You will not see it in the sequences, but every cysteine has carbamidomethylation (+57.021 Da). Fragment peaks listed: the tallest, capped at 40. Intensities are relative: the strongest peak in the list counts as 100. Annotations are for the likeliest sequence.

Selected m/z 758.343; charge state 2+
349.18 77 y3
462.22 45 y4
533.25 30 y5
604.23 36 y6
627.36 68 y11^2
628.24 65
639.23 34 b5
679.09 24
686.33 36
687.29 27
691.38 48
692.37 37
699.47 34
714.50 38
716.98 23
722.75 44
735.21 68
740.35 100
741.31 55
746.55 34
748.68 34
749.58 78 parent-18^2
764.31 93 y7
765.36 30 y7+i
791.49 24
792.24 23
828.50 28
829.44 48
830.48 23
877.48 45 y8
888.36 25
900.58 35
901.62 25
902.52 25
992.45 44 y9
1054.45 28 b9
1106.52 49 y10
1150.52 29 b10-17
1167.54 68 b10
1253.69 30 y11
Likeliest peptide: FDFNDICAAISDK [near certain]
Monoisotopic mass: 1514.6711 Da; Matched intensity: 46%; Bonds covered: 9 of 12; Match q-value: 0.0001; Protein: Nucleoside triphosphate pyrophosphohydrolase (mazG, P0AEY4); Position in protein: 79-91; Neutral mass: 1514.671 Da

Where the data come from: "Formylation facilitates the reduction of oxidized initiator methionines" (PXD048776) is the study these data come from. Source species: Escherichia coli. Conditions of this sample: method: C18 nanoLC, Orbitrap Fusion Lumos, positive mode, DDA CID. Peptides were generated by digestion with trypsin. Tandem mass spectra were obtained by CID. MS2 resolution: low (0.5 m/z tolerance).